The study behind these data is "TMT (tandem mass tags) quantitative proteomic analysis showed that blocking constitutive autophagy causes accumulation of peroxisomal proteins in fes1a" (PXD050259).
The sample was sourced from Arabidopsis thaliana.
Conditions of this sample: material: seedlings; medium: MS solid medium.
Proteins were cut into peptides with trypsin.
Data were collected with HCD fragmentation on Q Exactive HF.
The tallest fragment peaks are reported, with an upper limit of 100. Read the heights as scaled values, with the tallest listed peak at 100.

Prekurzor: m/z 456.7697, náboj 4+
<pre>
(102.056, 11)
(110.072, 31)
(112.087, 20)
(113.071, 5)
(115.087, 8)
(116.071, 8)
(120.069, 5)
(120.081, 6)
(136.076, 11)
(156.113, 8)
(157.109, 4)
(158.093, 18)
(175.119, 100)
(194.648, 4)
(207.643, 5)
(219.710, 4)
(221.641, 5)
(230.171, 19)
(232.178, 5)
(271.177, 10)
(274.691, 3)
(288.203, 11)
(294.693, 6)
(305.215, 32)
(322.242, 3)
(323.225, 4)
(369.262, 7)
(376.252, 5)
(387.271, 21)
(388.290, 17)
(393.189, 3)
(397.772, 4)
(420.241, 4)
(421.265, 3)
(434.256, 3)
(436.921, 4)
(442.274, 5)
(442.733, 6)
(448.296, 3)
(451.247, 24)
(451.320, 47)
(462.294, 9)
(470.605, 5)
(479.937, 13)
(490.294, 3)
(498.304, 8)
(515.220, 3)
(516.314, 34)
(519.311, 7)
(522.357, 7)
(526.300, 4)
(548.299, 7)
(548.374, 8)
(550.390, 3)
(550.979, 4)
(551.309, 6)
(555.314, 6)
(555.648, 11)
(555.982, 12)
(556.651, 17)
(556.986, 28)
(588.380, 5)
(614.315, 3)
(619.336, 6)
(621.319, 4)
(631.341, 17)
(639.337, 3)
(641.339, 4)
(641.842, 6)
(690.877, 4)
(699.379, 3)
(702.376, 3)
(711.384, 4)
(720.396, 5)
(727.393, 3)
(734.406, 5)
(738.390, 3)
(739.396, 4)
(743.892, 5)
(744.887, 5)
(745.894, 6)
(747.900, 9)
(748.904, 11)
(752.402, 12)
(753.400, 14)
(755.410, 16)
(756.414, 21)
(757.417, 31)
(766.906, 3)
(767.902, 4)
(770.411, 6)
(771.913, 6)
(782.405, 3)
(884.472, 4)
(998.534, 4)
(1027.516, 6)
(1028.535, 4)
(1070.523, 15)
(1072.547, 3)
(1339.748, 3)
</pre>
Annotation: y1 +R = 175.12; y2 +L = 288.20; y3 +V = 387.27; y4 +E = 516.31; y5 +D = 631.34; y7(2+) +NR = 451.25; b1(2+) +[TMTpro]-K[TMTpro] = 369.26; b2(2+) +G = 397.77; b3(2+) +E = 462.29; b4(2+) +N = 519.31; b6(3+) +RD = 436.92; b7(3+) +E = 479.94; y1-H2O = 157.11; y1-NH3 = 158.09; y2-NH3 = 271.18; y4-H2O = 498.30; y5-NH3 = 614.32; y6-NH3 = 770.41; y7-NH3(2+) = 442.73; y9-NH3 = 1070.52; internal ENRD = 515.22; Imm-E = 102.06; Imm-R-NH3 = 112.09; tag ion = 305.22
Candidates: {"[TMTpro]-K[TMTpro]GENRDEVLR": "99%"}
Elemental formula: C65[13C]14H136N20[15N]4O24
Monoisotopic mass: 1823.0510 Da
Error: -0.7 ppm
Order not fixed by the main ion series: none